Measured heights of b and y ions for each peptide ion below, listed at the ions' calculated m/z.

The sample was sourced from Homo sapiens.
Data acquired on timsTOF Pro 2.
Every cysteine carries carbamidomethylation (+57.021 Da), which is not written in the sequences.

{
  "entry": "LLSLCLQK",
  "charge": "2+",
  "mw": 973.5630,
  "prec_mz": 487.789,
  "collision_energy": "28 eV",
  "m_z": [314.207,548.286,661.370,700.406,748.402,861.486],
  "int": [92,80,78,66,99,100],
  "ann": ["b3","y4","y5","b6","y6","y7"]
}

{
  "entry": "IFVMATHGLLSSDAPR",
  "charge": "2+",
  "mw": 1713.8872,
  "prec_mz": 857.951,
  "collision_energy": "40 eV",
  "m_z": [343.209,360.228,745.384,858.468,915.489,1052.548,1153.596,1224.633,1355.674],
  "int": [58,76,62,100,57,91,37,47,44],
  "ann": ["y3","b3","y7","y8","y9","y10","y11","y12","y13"]
}

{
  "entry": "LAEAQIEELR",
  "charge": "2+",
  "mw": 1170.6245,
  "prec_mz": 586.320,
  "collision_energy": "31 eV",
  "m_z": [314.171,385.208,417.246,546.288,626.351,659.372,787.431,858.468,987.511,1058.548],
  "int": [90,87,85,83,63,57,72,50,100,49],
  "ann": ["b3","b4","y3","y4","b6","y5","y6","y7","y8","y9"]
}

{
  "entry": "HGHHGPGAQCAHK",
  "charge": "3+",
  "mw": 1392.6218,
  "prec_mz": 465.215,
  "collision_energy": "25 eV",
  "m_z": [284.172,332.147,376.173,463.219,526.227,628.789,643.298,771.357,1110.465],
  "int": [29,25,82,100,35,58,58,36,31],
  "ann": ["y2","b3","b8 2+","y9 2+","b5","y12 2+","y5","y7","b11"]
}

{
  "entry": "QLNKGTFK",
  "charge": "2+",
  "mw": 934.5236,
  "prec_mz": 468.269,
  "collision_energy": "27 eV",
  "m_z": [294.181,452.250,580.345,694.388,789.425,807.472],
  "int": [28,55,54,82,50,100],
  "ann": ["y2","y4","y5","y6","b7","y7"]
}

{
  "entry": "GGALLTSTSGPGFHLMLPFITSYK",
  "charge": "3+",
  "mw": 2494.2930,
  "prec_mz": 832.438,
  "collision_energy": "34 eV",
  "m_z": [299.171,412.255,498.256,513.303,600.335,764.385,777.413,788.415,820.927,854.450,855.461,897.966,942.489,948.490,992.006,1042.530,1099.072,1099.586,1212.670,1349.729],
  "int": [35,100,35,21,38,30,32,32,33,40,31,42,16,28,51,42,29,39,33,32],
  "ann": ["b4","b5","y4","b6","b7","b16 2+","y13 2+","b9","b17 2+","y15 2+","y7","y16 2+","b11","y17 2+","y18 2+","y19 2+","y20 2+","y9","y10","y11"]
}

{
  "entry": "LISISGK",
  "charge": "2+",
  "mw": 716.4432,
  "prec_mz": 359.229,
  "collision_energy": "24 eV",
  "m_z": [291.166,314.207,404.250,491.282,604.366],
  "int": [45,36,33,100,20],
  "ann": ["y3","b3","y4","y5","y6"]
}

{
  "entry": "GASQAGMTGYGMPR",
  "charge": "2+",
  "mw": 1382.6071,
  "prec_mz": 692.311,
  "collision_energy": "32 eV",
  "m_z": [272.172,344.156,415.194,460.234,472.215,603.255,623.297,680.318,781.366,912.407,924.388,969.428,1040.465,1168.524,1255.556],
  "int": [65,100,72,63,51,33,63,35,53,57,49,72,42,31,6],
  "ann": ["y2","b4","b5","y4","b6","b7","y5","y6","y7","y8","b10","y9","y10","y11","y12"]
}

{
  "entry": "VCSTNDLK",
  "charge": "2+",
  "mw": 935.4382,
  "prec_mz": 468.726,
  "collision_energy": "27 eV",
  "m_z": [375.224,489.267,590.314,677.346,837.377],
  "int": [62,12,30,74,100],
  "ann": ["y3","y4","y5","y6","y7"]
}

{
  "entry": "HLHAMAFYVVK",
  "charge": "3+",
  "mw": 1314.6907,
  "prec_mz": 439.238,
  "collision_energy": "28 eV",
  "m_z": [388.209,459.246,508.313,590.287,661.324,726.419,808.392,857.459,971.456],
  "int": [93,99,68,35,51,70,100,40,82],
  "ann": ["b3","b4","y4","b5","b6","y6","b7","y7","b8"]
}

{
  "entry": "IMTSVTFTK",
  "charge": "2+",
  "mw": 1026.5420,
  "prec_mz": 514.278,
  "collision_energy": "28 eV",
  "m_z": [245.132,346.180,395.229,433.212,496.277,595.345,682.377,783.425,914.465],
  "int": [42,24,67,38,55,31,36,100,22],
  "ann": ["b2","b3","y3","b4","y4","y5","y6","y7","y8"]
}